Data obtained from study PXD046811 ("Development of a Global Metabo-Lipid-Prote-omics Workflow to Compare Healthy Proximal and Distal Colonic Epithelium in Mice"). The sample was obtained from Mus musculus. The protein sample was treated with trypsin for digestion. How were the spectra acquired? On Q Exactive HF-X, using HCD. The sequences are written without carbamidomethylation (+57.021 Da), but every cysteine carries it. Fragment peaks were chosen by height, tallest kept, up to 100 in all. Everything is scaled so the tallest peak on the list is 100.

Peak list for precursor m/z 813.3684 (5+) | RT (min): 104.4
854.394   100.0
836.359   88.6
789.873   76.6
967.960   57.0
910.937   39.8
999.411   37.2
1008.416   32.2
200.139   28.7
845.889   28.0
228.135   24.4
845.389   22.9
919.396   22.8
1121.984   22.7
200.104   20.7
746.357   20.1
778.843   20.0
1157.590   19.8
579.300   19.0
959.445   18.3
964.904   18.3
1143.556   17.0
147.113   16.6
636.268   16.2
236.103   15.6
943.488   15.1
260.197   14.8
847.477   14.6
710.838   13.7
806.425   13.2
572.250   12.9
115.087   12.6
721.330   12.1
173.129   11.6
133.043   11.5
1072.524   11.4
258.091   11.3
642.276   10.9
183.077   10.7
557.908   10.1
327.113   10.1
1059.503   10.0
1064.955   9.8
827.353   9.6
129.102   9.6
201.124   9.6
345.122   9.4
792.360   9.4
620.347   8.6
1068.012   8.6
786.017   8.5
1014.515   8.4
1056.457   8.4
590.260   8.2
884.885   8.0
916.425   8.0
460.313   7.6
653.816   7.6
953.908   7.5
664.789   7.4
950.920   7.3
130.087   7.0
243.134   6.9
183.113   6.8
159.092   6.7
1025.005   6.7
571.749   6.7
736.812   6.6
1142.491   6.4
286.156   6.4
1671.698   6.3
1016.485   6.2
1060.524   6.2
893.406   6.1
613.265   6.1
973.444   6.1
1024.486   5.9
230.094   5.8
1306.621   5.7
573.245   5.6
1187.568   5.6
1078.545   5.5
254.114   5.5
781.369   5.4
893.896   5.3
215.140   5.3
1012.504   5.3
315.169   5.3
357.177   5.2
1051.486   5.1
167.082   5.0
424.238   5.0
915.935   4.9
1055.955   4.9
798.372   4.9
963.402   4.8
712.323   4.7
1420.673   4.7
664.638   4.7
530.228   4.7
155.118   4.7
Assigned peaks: 147.113 (y1) | 260.197 (y2) | 460.313 (y4) | 620.347 (y5) | 806.425 (y6) | 943.488 (y7) | 315.169 (y7+++) | 1072.524 (y8) | 1143.556 (y9) | 1306.621 (y10) | 653.816 (y10++) | 1420.673 (y11) | 710.838 (y11++) | 746.357 (y12++) | 789.873 (y13++) | 854.394 (y14++) | 910.937 (y15++) | 967.960 (y16++) | 1068.012 (y18++) | 200.104 (b2) | 1142.491 (b10) | 571.749 (b10++) | 664.789 (b11++) | 721.330 (b12++) | 778.843 (b13++) | 1671.698 (b14) | 836.359 (b14++) | 557.908 (b14+++) | 884.885 (b15++) | 590.260 (b15+++) | 964.904 (b16++) | 1008.416 (b17++) | 1064.955 (b18++) | 1121.984 (b19++) | 786.017 (b20+++) | 129.102 (y1-H2O) | 130.087 (y1-NH3) | 845.389 (y14-H2O++) | 845.889 (y14-NH3++) | 959.445 (y16-NH3++) | 1059.503 (y18-NH3++) | 183.077 (b2-NH3) | 712.323 (b12-H2O++) | 827.353 (b14-H2O++) | 999.411 (b17-H2O++) | 1055.955 (b18-H2O++) | 173.129 (internal SL-CO) | 183.113 (internal SL-H2O) | 200.139 (internal LN-CO) | 201.124 (internal SL) | 215.140 (internal IE-CO) | 228.135 (internal LN) | 230.094 (internal PC-CO) | 243.134 (internal IE) | 258.091 (internal PC) | 327.113 (internal PCS-H2O) | 345.122 (internal PCS) | 357.177 (internal NIE) | 530.228 (internal DWLD) | 572.250 (internal PCSLN) | 133.043 (imm. C(cam)) | 159.092 (imm. W) | 1056.457 (b18-H2O++ isotope)
Suggested sequence: AQSSCHDKLDWLDDPCSLNIESANYAEHWCSLLK, 0.99
Modifications: only the fixed ones; Chemical formula: C174H260N48O59S3; Intensity explained: 78%; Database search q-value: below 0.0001; From protein: Mucin-2 (Muc2, Q80Z19); Organism: Mus musculus; Precursor neutral mass: 4061.806 Da; Order not shown by the fragments: A1-Q2, S3-D10, S31-L32